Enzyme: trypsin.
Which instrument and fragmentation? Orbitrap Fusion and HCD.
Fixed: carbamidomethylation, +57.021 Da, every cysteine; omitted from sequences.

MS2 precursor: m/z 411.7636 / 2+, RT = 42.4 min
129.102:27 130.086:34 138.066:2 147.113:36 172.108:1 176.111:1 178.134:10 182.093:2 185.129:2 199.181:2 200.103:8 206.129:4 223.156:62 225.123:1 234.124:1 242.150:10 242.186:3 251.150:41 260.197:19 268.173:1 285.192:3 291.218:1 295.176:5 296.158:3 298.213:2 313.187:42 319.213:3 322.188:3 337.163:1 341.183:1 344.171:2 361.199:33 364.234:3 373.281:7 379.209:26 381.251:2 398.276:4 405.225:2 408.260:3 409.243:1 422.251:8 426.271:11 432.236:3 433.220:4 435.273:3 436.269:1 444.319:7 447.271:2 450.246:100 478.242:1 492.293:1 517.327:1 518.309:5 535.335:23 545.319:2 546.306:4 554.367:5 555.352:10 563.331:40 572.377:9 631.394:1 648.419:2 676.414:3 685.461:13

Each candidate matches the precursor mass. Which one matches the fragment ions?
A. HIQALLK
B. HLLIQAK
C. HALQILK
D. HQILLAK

Answer: A, HIQALLK. Matched b and y ions: 11 for A, 6 for B, 8 for C and 6 for D.

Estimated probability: 99%
Peak annotations: y1-18 129.102, y1-17 130.086, y1 147.113, internal-QA-28 172.108, internal-AL 185.129, internal-QA 200.103, a2 223.156, internal-IQ 242.150, y2-18 242.186, b2 251.150, y2 260.197, internal-ALL 298.213, internal-IQA 313.187, b3-18 361.199, y3 373.281, b3 379.209, a4 422.251, internal-IQAL 426.271, b4-18 432.236, b4-17 433.220, y4 444.319, b4 450.246, a5 535.335, b5-18 545.319, b5-17 546.306, y5-17 555.352, b5 563.331, y5 572.377, a6 648.419, b6 676.414, y6 685.461